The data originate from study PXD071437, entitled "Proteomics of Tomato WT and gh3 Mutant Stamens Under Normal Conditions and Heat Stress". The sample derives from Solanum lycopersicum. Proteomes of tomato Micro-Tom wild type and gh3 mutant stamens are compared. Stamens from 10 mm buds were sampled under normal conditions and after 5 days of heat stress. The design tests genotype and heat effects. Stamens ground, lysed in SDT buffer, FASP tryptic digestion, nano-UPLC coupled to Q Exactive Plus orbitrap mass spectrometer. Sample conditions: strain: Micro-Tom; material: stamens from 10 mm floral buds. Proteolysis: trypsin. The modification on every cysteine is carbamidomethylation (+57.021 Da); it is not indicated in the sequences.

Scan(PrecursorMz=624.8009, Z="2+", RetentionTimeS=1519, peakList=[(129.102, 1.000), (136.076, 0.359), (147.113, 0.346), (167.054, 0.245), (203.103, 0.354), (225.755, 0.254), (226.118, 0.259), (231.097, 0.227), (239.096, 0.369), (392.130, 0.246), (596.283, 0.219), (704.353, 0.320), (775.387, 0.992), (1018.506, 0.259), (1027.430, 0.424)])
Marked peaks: 147.113 is y1 +K | 704.353 is y6 | 775.387 is y7 +A | 1018.506 is y9 +DK | 231.097 is b2 +TE | 129.102 is y1-H2O | 203.103 is a2
Best candidate: TEDKAAEDELK - 0.90
Mods: none
Formula: C51H85N13O23
Cleavages seen: 4 of 10
Neutral mass: 1247.587 Da